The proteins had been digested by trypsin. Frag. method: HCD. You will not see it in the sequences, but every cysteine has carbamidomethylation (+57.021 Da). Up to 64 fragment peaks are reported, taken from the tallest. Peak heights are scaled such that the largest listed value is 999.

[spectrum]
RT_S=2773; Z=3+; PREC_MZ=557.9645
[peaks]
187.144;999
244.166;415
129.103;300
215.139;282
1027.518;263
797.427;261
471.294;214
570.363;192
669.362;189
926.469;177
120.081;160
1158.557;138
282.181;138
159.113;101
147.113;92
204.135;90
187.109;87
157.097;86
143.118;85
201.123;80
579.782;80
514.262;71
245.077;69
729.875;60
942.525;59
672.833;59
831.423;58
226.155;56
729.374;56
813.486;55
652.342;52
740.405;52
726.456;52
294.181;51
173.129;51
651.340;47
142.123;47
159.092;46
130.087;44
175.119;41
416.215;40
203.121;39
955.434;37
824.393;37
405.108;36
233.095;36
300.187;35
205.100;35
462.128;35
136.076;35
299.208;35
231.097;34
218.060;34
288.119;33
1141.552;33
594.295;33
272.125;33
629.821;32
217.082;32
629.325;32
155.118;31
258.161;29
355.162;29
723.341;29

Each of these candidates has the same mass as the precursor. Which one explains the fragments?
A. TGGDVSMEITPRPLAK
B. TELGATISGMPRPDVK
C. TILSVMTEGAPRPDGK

Choice C, TILSVMTEGAPRPDGK. The matched b and y ions number 1 for A, 2 for B and 14 for C.

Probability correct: 99%
Explained peaks: 147.113 -> y1; 204.135 -> y2; 416.215 -> y4; 669.362 -> y6; 740.405 -> y7; 797.427 -> y8; 926.469 -> y9; 1027.518 -> y10; 514.262 -> y10++; 1158.557 -> y11; 579.782 -> y11++; 672.833 -> y13++; 729.374 -> y14++; 215.139 -> b2; 129.103 -> y1-H2O; 130.087 -> y1-NH3; 187.109 -> y2-NH3; 652.342 -> y6-NH3; 187.144 -> a2; 173.129 -> LS-CO internal; 201.123 -> LS internal; 205.100 -> MT-CO internal; 231.097 -> TE internal; 233.095 -> MT internal; 288.119 -> TEG internal; 355.162 -> EGAP internal; 729.875 -> y14++ isotope